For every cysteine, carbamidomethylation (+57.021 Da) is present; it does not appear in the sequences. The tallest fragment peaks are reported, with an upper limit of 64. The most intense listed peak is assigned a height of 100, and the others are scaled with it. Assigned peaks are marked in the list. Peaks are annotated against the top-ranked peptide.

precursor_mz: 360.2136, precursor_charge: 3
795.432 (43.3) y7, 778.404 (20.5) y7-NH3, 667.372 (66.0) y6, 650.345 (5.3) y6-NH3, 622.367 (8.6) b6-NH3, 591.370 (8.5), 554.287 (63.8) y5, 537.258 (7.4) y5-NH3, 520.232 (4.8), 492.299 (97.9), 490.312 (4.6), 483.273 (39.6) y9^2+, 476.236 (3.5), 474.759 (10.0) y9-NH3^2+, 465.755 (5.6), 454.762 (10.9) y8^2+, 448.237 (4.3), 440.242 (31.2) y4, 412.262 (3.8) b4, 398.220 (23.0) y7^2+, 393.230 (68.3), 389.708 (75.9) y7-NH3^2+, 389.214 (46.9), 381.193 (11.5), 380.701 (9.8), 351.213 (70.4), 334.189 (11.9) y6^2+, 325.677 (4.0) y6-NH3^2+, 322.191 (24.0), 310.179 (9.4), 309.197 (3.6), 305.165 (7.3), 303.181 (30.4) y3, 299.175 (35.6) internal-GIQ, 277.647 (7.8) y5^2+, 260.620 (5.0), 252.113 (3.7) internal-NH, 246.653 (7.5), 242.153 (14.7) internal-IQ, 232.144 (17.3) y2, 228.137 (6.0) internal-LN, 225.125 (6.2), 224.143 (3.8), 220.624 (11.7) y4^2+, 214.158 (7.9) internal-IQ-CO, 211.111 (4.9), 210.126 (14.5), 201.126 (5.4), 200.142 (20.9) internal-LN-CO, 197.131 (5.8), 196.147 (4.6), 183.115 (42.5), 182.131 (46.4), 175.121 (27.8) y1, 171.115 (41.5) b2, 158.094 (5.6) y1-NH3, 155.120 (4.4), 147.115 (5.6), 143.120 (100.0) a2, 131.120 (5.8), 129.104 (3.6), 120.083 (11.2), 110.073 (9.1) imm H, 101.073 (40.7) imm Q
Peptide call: IGIQLNHAGR
How sure: firm, 99%
Also possible: none found
Elemental formula: C46H79N17O13
Calculated monoisotopic mass: 1077.6043 Da
Mass error: +13.6 ppm
Share of listed intensity explained: 59%
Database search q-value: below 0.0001

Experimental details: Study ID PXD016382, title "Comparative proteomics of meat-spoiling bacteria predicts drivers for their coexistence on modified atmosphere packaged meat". Experimental condition: material: bacterial cells; medium: meat simulation medium; time: exponential growth phase. Proteins were subjected to digestion with trypsin. The instrument was Q Exactive HF-X, and the fragmentation method was HCD.